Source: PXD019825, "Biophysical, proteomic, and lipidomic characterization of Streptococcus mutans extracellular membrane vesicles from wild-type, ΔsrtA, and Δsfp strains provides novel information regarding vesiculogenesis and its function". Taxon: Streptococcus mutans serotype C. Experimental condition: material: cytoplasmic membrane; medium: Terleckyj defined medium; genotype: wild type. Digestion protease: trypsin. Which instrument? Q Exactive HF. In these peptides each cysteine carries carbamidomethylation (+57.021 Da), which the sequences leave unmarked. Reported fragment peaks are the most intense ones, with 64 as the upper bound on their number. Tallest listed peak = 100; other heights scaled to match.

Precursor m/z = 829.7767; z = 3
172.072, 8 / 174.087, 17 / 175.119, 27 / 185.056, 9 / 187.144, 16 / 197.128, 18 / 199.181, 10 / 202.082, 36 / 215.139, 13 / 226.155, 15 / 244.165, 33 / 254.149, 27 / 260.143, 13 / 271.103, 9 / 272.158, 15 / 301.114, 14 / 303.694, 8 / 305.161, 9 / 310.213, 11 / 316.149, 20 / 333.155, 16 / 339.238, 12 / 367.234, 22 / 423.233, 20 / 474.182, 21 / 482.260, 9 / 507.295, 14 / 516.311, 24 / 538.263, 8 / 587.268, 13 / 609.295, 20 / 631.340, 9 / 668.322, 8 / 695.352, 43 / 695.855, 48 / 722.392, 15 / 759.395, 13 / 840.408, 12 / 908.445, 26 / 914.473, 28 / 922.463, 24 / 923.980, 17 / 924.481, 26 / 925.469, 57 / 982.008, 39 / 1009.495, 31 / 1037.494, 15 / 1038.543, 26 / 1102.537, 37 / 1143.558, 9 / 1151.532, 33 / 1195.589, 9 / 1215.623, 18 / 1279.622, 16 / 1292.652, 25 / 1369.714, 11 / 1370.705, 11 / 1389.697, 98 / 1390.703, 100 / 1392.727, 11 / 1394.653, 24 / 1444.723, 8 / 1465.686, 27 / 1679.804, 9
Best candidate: GTGPVLIGITLADKNDYQDLIDR - near certain
Modified residues: none
Mass error: +2.7 ppm
Bonds covered: 14 of 22
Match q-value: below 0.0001
Source protein: L-threonine dehydratase (ilvA, A0AAX1K1M0)
Protein positions: 372-394
Species: Streptococcus mutans
Observed mass: 2486.308 Da
Order taken from the database: G1-V5, G8-I9, T10-L11, L20-D22
Assigned peaks: 175.119: y1 +R | 516.311: y4 +LID | 631.340: y5 +D | 759.395: y6 +Q | 922.463: y7 +Y | 1037.494: y8 +D | 1151.532: y9 +N | 1279.622: y10 +K | 1394.653: y11 +D | 1465.686: y12 +A | 1679.804: y14 +TL | 840.408: y14^2 | 925.469: y16^2 +GI | 982.008: y17^2 +I | 1038.543: y18^2 +L | 507.295: b6-H2O | 254.149: internal-GPV | 272.158: internal-GIT | 310.213: internal-PVL | 367.234: internal-GPVL
Likely also present: NSSSFSDLMKPPSVTGELADFTR, 3+, precursor 829.40. Ions: 202.082: b2 | 423.233: y3 | 538.263: y4 | 609.295: y5 | 908.445: y8 | 1009.495: y9 | 1195.589: y11 | 1292.652: y12 | 1389.697: y13